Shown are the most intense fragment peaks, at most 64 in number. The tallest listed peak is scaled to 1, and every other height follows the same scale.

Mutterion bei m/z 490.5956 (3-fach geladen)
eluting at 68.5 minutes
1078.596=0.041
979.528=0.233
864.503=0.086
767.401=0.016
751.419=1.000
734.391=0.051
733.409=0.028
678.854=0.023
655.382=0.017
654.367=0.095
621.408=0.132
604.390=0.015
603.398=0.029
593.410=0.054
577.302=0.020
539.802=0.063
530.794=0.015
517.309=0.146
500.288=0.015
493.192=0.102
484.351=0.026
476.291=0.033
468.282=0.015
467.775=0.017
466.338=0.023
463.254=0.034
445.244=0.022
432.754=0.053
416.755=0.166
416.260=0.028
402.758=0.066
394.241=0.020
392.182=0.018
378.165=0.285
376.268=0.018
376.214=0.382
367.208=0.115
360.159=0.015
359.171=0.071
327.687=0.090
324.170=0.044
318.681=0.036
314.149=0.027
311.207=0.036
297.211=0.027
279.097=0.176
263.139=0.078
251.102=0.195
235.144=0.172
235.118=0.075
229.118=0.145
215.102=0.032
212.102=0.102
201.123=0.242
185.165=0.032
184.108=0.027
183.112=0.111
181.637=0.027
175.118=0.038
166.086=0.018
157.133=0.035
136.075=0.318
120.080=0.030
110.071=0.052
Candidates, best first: {"LDYVDIPHTQIR": "99%"}
Modifications: none
Precursor error: -1.7 ppm
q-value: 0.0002
Precursor neutral mass: 1468.765 Da
Specificity: one end was not made by the enzyme
Ion assignments: imm. H = 110.07, imm. Y = 136.08, y(1) = 175.12, a(2) = 201.12, VD internal = 215.10, b(2) = 229.12, PH internal = 235.12, YV-CO internal = 235.14, DY-CO internal = 251.10, YV internal = 263.14, DY internal = 279.10, y(5)-H2O²⁺ = 318.68, y(5)²⁺ = 327.69, y(6)-H2O²⁺ = 367.21, y(6)²⁺ = 376.21, DYV internal = 378.17, b(3) = 392.18, y(3) = 416.26, y(7)²⁺ = 432.75, DYVD internal = 493.19, y(4) = 517.31, y(9)-H2O²⁺ = 530.79, y(9)²⁺ = 539.80, y(5) = 654.37, y(6)-H2O = 733.41, y(6)-NH3 = 734.39, y(6) = 751.42, y(7) = 864.50, y(8) = 979.53, y(9) = 1078.60

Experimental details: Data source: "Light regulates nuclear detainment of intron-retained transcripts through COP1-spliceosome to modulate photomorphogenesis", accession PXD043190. Sample species: Arabidopsis thaliana. The study asks how light and the E3 ligase COP1 control intron retention and nuclear detainment of intron-retained transcripts through the spliceosome during Arabidopsis seedling photomorphogenesis. For this proteomics part, tagged dominant cop1-6 suppressor proteins (DCS1–DCS6) were immunoprecipitated from overexpression lines, and co-purified proteins were identified to define the DCS interactomes and their links to the spliceosome. Conditions of this sample: genotype: DCS2 overexpression (YFP tag); treatment: immunoprecipitation bait DCS2 (YFP tag). The protease used was trypsin. Instrument: Orbitrap Fusion; fragmentation: HCD.